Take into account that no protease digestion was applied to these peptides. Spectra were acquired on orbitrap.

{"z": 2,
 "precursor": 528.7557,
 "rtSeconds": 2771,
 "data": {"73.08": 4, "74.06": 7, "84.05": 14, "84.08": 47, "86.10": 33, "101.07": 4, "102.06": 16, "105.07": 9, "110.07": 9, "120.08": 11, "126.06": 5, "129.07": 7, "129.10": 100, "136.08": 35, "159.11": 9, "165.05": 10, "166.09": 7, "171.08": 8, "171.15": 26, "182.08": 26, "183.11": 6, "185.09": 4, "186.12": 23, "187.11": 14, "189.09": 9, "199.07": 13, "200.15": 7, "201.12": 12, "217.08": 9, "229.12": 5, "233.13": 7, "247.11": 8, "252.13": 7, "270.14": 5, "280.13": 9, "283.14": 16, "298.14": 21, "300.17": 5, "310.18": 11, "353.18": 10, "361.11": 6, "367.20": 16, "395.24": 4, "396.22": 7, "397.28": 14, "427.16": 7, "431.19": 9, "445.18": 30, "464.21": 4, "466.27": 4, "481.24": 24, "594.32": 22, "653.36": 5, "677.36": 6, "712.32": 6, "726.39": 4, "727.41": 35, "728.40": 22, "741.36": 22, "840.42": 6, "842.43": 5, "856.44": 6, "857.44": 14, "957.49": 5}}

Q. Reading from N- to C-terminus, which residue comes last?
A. Tyrosine (Y).

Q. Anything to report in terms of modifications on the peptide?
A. Yes. Present: oxidation on M4.

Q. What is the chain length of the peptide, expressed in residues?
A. A total of 9 residues.

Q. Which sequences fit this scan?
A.
1. ESVM[+15.9949]INGKY (99%)

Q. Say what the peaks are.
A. 182.08 y1 +Y, 310.18 y2 +K, 367.20 y3 +G, 481.24 y4 +N, 594.32 y5 +I, 741.36 y6 +M[+15.9949], 840.42 y7 +V, 217.08 b2 +ES, 464.21 y4-NH3, 677.36 y6-CH4SO, 199.07 b2-H2O, 298.14 b3-H2O, 445.18 b4-H2O, 102.06 a1, 189.09 a2, 300.17 NGK internal, 84.05 imm E-H2O, 84.08 imm K-NH3, 86.10 imm L/I, 136.08 imm Y

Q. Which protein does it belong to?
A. Scm-like with four MBT domains protein 1 (SFMBT1, Q9UHJ3), residues 492 to 500.

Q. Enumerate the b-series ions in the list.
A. b2.

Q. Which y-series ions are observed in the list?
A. y1, y2, y3, y4, y5, y6 and y7.

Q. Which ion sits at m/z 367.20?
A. What appears at m/z 367.20 is y3, namely the last 3 residues (GKY), charge 1+.